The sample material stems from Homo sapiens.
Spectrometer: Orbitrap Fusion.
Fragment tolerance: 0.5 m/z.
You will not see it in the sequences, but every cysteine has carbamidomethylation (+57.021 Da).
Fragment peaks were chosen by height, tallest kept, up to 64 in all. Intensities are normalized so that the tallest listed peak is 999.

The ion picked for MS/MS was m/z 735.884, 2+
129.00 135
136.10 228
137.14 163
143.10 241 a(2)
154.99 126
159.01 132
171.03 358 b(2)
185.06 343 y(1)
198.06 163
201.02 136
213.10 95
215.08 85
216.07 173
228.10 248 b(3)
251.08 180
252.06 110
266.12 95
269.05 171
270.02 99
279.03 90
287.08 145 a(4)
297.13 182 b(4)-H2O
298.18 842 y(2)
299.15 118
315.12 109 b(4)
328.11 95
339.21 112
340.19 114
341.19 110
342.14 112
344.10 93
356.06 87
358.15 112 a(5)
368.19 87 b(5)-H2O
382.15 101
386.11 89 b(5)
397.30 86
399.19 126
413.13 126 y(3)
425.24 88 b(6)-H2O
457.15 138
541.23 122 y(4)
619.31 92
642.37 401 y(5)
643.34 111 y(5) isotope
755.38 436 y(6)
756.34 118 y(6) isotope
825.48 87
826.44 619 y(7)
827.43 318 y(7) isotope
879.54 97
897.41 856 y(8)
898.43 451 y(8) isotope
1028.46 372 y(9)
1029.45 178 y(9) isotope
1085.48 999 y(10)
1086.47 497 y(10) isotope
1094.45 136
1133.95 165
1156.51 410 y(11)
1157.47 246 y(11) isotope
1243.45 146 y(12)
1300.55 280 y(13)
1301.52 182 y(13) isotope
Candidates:
1) VAGSAGMAALTQDIR[Label:13C(6)15N(4)] - 99%
Mods: a heavy SILAC label on R15; Molecular formula: C54[13C]6H105N15[15N]4O21S; Calculated monoisotopic mass: 1469.7536 Da; Matched intensity: 71%; Protein: Transferrin receptor protein 2 (TFR2, Q9UP52); Protein's organism: Homo sapiens; Measured neutral mass: 1469.753 Da